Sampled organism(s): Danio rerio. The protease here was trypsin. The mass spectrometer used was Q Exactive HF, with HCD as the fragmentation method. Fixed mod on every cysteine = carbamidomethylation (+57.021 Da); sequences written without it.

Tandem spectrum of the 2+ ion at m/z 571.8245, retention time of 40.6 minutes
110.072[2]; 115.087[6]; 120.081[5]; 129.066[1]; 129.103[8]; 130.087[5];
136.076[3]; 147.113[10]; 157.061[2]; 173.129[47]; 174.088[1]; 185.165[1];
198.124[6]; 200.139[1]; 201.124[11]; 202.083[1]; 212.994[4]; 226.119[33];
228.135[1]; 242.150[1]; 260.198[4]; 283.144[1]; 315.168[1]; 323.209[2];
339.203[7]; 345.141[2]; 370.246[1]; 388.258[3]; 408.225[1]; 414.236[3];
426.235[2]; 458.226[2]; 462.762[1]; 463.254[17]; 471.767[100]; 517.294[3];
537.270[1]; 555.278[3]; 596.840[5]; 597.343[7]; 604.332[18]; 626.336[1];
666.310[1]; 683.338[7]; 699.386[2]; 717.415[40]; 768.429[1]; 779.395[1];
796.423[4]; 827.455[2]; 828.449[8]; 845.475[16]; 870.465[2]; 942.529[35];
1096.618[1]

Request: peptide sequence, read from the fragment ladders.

Precursor m/z = 571.8245, charge = 2+, neutral mass = 1141.634 Da.

y ladder from the C-terminus, baseline water + proton = 19.018:
y1 147.113: +128.095 = K
y2 260.198: +113.085 = L/I
y3 388.258: +128.060 = Q
y4 517.294: +129.036 = E
y5 604.332: +87.038 = S
y6 717.415: +113.083 = L/I
y7 845.475: +128.060 = Q
y8 942.529: +97.054 = P
Gap between the last y ion and the whole peptide (MH+): 200.11 = perhaps L/I + S, or T + V (order unknown)

We read the b series from the N-terminus, starting from a proton (1.007):
b2 201.124: +200.117 = perhaps L/I + S, or T + V (order unknown)
b4 426.235: +225.111 = perhaps P + Q (order unknown)

That gives {200.117}PQLSEQLK; these steps do not settle the rest. L is written for L/I.

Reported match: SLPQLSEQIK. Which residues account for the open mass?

SL accounts for the 200.117 gap (calc. 200.116).
The whole peptide comes to 1141.634 Da, against 1141.634 measured.

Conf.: secure, 99%
Ion assignments:
* 129.103 = y1-H2O
* 130.087 = y1-NH3
* 147.113 = y1
* 173.129 = a2
* 198.124 = internal PQ-CO
* 201.124 = b2
* 226.119 = internal PQ
* 242.150 = internal QL
* 260.198 = y2
* 339.203 = internal LPQ
* 345.141 = internal SEQ
* 370.246 = y3-H2O
* 388.258 = y3
* 408.225 = b4-H2O
* 414.236 = y7-H2O 2+
* 426.235 = b4
* 458.226 = internal QLSE
* 462.762 = y8-H2O 2+
* 463.254 = y8-NH3 2+
* 471.767 = y8 2+
* 517.294 = y4
* 555.278 = internal PQLSE
* 604.332 = y5
* 683.338 = internal PQLSEQ
* 717.415 = y6
* 828.449 = y7-NH3
* 845.475 = y7
* 942.529 = y8